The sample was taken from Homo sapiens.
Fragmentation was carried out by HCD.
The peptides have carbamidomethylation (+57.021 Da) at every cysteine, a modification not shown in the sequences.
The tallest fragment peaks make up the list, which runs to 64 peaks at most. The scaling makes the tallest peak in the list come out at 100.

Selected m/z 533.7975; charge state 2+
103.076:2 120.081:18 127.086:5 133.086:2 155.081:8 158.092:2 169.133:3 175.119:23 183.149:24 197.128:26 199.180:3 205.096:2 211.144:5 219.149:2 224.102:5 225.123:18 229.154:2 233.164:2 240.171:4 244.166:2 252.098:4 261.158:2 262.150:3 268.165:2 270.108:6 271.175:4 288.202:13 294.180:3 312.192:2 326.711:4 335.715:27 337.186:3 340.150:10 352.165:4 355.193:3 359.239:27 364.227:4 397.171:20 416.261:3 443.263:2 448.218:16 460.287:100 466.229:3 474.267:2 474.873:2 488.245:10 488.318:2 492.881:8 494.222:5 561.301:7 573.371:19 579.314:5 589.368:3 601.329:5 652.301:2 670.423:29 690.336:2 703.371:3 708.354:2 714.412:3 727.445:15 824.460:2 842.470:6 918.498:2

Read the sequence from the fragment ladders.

Precursor: m/z 533.7975; charge: 2+; neutral mass: 1065.580 Da.

y series from the C-terminal end, starting value H2O + H+ (19.018):
y1 175.119: +156.101 = R
y2 288.202: +113.083 = L/I
y3 359.239: +71.037 = A
y4 460.287: +101.048 = T
y5 573.371: +113.084 = L/I
y6 670.423: +97.052 = P
y7 727.445: +57.022 = G
y8 842.470: +115.025 = D
End of the y ladder to MH+: 224.12 = an unresolved gap

For the b series, read from the N-terminus and start from a proton (1.007):
b ion 225.123: +224.116 = an unresolved gap
b ion 340.150: +115.027 = D
b ion 397.171: +57.021 = G
b ion 494.222: +97.051 = P
b ion 708.354: +214.132 = a gap that fits L/I + T (order open)
Last b -> MH+ - H2O (whole peptide): 340.22 = an unresolved gap

Together the steps give [gap 224.116]DGPLTALR, with each open stretch written as its mass. L = Leu or Ile.

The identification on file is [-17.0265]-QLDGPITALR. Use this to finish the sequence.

[-17.0265]-QL weighs 224.116, for the gap of 224.116.
Its calculated mass is 1065.582 Da, and the precursor gives 1065.580.

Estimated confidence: 0.99
Peak labels: 460.287 [y4+] | 670.423 [y6+] | 359.239 [y3+] | 335.715 [y6++] | 197.128 [a2+] | 183.149 [PI-CO internal] | 175.119 [y1+] | 397.171 [b4+] | 573.371 [y5+] | 225.123 [b2+] | 727.445 [y7+] | 288.202 [y2+] | 340.150 [b3+] | 155.081 [GP internal] | 842.470 [y8+] | 270.108 [DGP internal] | 211.144 [PI internal] | 494.222 [b5+] | 127.086 [GP-CO internal] | 271.175 [y2-NH3+] | 326.711 [y6-H2O++] | 364.227 [y7++] | 466.229 [a5+] | 294.180 [PIT-H2O internal] | 268.165 [GPI internal] | 158.092 [y1-NH3+] | 312.192 [PIT internal] | 443.263 [y4-NH3+] | 824.460 [y8-H2O+] | 708.354 [b7+]